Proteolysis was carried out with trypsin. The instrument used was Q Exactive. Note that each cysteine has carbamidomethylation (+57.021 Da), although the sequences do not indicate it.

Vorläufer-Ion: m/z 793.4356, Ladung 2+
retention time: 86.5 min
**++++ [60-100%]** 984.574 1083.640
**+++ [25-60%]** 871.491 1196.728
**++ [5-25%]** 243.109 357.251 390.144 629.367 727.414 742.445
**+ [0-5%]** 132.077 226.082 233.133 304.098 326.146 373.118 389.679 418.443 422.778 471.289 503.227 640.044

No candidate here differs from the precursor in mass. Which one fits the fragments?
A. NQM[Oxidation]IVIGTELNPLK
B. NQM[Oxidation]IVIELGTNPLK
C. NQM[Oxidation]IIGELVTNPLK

Answer B: NQM[Oxidation]IVIELGTNPLK.

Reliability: near certain, 99%
Ion assignments: [(357.251, "y3"), (471.289, "y4"), (629.367, "y6"), (742.445, "y7"), (871.491, "y8"), (984.574, "y9"), (1083.640, "y10"), (1196.728, "y11"), (243.109, "b2"), (390.144, "b3"), (503.227, "b4"), (727.414, "y13-H2O++"), (226.082, "b2-NH3"), (326.146, "b3-CH4SO"), (373.118, "b3-NH3")]